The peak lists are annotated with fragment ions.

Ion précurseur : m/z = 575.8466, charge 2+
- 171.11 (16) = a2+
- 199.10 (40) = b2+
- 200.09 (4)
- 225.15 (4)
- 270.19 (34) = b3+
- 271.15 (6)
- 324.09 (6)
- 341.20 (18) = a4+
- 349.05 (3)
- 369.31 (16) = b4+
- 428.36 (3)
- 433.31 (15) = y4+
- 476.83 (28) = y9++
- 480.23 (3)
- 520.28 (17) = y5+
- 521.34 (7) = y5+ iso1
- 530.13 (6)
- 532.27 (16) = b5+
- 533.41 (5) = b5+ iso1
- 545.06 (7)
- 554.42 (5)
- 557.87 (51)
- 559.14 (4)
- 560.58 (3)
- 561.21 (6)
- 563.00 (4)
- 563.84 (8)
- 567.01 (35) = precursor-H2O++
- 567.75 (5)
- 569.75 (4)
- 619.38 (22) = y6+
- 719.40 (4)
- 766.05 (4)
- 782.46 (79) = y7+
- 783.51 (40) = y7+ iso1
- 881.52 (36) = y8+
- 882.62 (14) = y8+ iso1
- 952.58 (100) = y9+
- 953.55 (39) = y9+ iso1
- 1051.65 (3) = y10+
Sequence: VVAVYVSTGKK (near certain, 99%)
Theoretical neutral mass: 1149.6758 Da
Precursor mass error: +2.5 ppm
Bonds covered: 7 of 10
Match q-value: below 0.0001
Protein match: Vitamin B12-dependent ribonucleotide reductase (H641_01046, U1FF72)
Residues: 98-108
Order taken from the database: T8-K11

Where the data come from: Species: Cutibacterium granulosum DSM 20700. For digestion, trypsin was used. Instrument: Orbitrap Fusion Lumos; fragmentation: CID. Fragment masses are of low resolution, good to about 0.5 m/z.